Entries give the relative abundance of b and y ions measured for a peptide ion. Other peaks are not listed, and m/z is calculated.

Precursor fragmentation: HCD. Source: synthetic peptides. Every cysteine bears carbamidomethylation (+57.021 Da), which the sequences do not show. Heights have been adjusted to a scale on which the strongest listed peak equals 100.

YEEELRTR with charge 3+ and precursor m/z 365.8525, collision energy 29
175.1190=11 (y1)|216.6375=2 (y3^2+)|273.1795=30 (y4^2+)|276.1666=11 (y2)
293.1132=2 (b2)|337.7008=14 (y5^2+)|402.2221=55 (y6^2+)|466.7434=100 (y7^2+)
545.3518=1 (y4)|674.3944=2 (y5)

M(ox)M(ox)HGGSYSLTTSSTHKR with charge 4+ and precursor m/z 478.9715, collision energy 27
175.1190=5 (y1)|303.2139=2 (y2)|306.4982=2 (y8^3+)|314.6799=3 (y5^2+)
317.1096=4 (b6^2+)|344.1928=3 (y9^3+)|358.1959=12 (y6^2+)|373.2035=2 (y10^3+)
398.6413=3 (b7^2+)|408.7198=28 (y7^2+)|427.5580=1 (y11^3+)|440.2728=3 (y3)
442.1573=10 (b8^2+)|459.2436=100 (y8^2+)|515.7856=35 (y9^2+)|540.2692=1 (y15^3+)
541.3205=3 (y4)|546.1799=3 (b5)|549.2231=2 (b10^2+)|559.3016=57 (y10^2+)
589.2811=2 (y16^3+)|628.3525=7 (y5)|633.2119=14 (b6)|640.8333=8 (y11^2+)
715.3846=13 (y6)|796.2753=8 (b7)|816.4323=7 (y7)|883.3073=10 (b8)
917.4799=6 (y8)|996.3914=1 (b9)

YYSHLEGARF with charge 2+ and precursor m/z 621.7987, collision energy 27
166.0863=14 (y1)|322.1874=4 (y2)|327.1339=21 (b2)|414.1660=7 (b3)
415.2194=61 (y7^2+)|450.2459=24 (y4)|458.7354=100 (y8^2+)|539.2593=15 (b9^2+)
540.2671=46 (y9^2+)|551.2249=14 (b4)|579.2885=58 (y5)|664.3090=16 (b5)
692.3726=74 (y6)|793.3515=10 (b6)|829.4315=30 (y7)|916.4636=90 (y8)
1079.5269=7 (y9)